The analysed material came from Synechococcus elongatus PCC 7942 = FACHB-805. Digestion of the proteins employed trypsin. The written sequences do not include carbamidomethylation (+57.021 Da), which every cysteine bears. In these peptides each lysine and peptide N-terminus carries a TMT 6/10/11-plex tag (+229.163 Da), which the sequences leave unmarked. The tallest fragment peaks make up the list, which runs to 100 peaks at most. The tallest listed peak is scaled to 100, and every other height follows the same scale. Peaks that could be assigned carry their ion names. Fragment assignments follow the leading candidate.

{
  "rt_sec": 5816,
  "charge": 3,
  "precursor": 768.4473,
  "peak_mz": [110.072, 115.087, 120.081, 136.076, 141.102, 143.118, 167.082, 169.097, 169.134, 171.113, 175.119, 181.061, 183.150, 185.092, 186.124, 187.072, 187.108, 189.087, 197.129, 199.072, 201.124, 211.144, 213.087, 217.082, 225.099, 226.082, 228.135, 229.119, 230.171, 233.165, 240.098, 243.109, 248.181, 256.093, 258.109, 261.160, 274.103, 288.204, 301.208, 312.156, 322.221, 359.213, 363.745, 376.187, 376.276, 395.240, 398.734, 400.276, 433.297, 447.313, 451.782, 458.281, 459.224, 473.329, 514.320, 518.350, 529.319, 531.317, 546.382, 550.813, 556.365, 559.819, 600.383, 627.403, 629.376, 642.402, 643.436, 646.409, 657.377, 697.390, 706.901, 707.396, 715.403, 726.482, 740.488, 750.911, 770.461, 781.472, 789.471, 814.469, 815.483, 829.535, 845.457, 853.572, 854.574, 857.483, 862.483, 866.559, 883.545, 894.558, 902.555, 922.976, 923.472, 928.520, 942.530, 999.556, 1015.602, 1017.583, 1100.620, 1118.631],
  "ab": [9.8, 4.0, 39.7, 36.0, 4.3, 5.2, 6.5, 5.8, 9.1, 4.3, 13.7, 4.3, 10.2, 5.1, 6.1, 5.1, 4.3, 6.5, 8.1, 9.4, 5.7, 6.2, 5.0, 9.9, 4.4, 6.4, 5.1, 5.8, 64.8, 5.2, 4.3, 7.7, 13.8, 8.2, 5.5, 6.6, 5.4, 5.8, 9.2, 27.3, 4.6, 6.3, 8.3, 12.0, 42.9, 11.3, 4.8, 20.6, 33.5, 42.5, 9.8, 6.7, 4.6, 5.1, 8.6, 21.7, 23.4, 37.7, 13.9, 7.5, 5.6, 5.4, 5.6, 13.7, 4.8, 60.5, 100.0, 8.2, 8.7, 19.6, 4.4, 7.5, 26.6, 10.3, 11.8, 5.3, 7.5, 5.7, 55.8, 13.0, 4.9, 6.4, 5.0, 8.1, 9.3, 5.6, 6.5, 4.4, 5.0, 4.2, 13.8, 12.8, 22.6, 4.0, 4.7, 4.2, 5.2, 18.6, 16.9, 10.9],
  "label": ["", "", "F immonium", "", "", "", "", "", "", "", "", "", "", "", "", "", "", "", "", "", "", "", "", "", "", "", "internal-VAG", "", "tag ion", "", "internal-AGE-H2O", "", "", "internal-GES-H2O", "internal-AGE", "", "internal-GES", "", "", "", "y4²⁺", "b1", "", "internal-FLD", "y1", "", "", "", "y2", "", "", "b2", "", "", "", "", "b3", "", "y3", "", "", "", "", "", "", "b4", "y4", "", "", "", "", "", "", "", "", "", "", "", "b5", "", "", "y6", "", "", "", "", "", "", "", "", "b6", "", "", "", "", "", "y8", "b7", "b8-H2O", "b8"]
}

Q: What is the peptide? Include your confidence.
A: {"EVAIFLDTVAGESVPLGK": "secure, 99%"}
Probable co-eluting peptide: TILLDRLENDSETDVQAAAADALGALR (4+, m/z 768.42): 175.119 (y1) | 288.204 (y2) | 600.383 (y6) | 857.483 (y9) | 928.520 (y10) | 999.556 (y11)